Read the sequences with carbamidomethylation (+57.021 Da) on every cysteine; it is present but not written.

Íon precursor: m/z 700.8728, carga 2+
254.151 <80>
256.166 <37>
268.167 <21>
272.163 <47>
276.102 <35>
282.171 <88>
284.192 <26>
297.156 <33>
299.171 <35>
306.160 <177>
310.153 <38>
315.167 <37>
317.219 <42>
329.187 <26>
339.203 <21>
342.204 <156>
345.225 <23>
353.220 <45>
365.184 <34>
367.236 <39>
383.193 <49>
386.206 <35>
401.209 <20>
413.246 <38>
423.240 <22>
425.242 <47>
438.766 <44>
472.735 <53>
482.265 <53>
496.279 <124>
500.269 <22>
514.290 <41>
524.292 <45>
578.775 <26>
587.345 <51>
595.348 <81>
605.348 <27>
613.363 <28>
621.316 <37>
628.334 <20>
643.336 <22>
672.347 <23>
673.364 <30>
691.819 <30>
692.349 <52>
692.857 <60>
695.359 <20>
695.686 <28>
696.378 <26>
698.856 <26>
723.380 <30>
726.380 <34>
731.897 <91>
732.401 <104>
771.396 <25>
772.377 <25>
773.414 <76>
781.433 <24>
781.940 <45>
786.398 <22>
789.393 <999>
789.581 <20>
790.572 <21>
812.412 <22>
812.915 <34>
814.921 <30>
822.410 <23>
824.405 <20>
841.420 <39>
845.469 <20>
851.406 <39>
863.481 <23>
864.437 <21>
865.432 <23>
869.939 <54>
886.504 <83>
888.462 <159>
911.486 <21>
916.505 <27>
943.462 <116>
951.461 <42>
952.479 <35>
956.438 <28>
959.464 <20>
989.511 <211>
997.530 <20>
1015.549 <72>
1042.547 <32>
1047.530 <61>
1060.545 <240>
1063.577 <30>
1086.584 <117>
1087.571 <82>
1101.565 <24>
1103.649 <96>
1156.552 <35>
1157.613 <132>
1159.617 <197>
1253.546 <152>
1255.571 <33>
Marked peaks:
345.225  y3 +GLR
587.345  y5 +LE
773.414  y7 +AD
886.504  y8 +L
1015.549  y9 +E
1086.584  y10 +A
1157.613  y11 +A
315.167  b3 +DKA
386.206  b4 +A
628.334  b6 +EL
997.530  y9-H2O
297.156  b3-H2O
306.160  b6-NH3(2+)
Likeliest peptide: DKAAELADLEGLR
How sure: 0.99
Modifications: none | Molecular formula: C59H101N17O22 | Bonds covered: 7 of 12 | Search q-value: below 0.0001 | Protein match: Pyridoxal phosphate homeostasis protein (MXAN_2641, Q1D913) | Species: Myxococcus xanthus | Residues the ladder does not order: D1-K2, A7-D8, L9-E10, G11-R13

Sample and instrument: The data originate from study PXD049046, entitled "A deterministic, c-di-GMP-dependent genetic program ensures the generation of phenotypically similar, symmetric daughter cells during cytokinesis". The specimen is from Myxococcus xanthus. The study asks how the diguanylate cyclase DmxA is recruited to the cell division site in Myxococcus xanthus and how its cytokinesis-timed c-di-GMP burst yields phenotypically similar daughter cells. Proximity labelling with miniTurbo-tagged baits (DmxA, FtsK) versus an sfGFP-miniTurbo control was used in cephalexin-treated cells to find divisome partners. Cells with biotin 100 µM and cephalexin 35 µg/ml for 4 h; RIPA lysis, streptavidin bead enrichment, on-bead trypsin digest, C18 desalting; nanoLC C18 40 min gradient, Orbitrap Exploris 480, data-dependent acquisition. The sample: material: cells; treatment: biotin 100 µM and cephalexin 35 µg/ml; time: 4 h; medium: 1% CTT liquid medium; extract: streptavidin enrichment of biotinylated proteins, on-bead tryptic digest. The peptides result from digestion with trypsin. The spectra come from Orbitrap Exploris 480, and fragmentation was by HCD.